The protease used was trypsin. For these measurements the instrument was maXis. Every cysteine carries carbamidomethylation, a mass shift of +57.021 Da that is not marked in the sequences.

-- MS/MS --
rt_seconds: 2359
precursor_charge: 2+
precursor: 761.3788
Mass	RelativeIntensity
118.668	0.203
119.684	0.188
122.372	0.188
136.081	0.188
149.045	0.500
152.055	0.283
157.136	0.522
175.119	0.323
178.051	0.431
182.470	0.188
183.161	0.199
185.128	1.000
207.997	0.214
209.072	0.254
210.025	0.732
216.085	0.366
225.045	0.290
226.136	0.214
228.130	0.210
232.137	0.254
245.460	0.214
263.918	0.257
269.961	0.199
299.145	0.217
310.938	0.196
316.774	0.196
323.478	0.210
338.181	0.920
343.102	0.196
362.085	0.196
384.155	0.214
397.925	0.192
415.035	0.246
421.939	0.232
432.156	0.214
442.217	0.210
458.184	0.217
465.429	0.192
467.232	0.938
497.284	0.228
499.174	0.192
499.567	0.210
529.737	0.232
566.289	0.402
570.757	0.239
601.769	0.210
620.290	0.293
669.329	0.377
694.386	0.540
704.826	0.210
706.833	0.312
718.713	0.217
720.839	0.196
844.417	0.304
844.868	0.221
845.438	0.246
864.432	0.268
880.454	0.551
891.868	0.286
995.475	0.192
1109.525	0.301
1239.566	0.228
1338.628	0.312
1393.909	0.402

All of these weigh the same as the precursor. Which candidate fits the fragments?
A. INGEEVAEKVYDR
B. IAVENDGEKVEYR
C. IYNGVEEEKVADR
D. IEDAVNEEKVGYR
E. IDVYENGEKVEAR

B

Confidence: 0.99
Marked peaks: {"185.128": "b2", "467.232": "y3", "338.181": "y2", "880.454": "y7", "694.386": "y5", "157.136": "a2", "566.289": "y4", "669.329": "y11 2+", "175.119": "y1", "1109.525": "y9", "458.184": "int. VEND", "704.826": "y12 2+", "995.475": "y8"}